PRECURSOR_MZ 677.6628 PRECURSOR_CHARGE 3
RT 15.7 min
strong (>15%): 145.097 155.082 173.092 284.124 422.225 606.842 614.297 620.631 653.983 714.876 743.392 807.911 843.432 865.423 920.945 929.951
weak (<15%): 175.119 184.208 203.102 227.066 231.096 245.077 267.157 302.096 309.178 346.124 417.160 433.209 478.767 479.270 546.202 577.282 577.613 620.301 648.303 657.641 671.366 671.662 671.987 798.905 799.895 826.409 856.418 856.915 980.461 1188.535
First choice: ATEDEGSEQKIPEATNRR, 0.99
Calculated mass: 2029.9665 Da
Precursor error: +0.0 ppm
Backbone bonds with an ion: 12 of 17
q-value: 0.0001
Protein: Antithrombin-III (SERPINC1, P01008)
Location: 62-79
Peak identities: y1 at 175.12, y5 2+ at 309.18, y7 at 843.43, y7 2+ at 422.23, y8 2+ at 478.77, y10 2+ at 606.84, y11 2+ at 671.37, y12 2+ at 714.88, y13 2+ at 743.39, y14 2+ at 807.91, y15 2+ at 865.42, y15 3+ at 577.28, y16 2+ at 929.95, y16 3+ at 620.30, y17 2+ at 980.46, y17 3+ at 653.98, b2 at 173.09, b4 at 417.16, b5 at 546.20, b11 at 1188.54, y7-NH3 at 826.41, y14-H2O 2+ at 798.91, y15-H2O 2+ at 856.42, y15-NH3 2+ at 856.92, y16-H2O 2+ at 920.95, b2-H2O at 155.08, b3-H2O at 284.12, a2 at 145.10, precursor-H2O 3+ at 671.66, precursor-NH3 3+ at 671.99, internal TE-CO at 203.10, internal ED-H2O at 227.07, internal TE at 231.10, internal ED at 245.08, internal DEG at 302.10, internal TED at 346.12, y8 2+ M+1 at 479.27, y15 3+ M+1 at 577.61, y16 3+ M+1 at 620.63

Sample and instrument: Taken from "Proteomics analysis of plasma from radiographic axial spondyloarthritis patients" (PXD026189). The analysed material came from Homo sapiens. Conditions of this sample: material: depleted plasma; time: baseline; treatment: none (pre-treatment); clinical group: axial spondyloarthritis, non-responder. Protease: trypsin. Instrument = Q Exactive HF.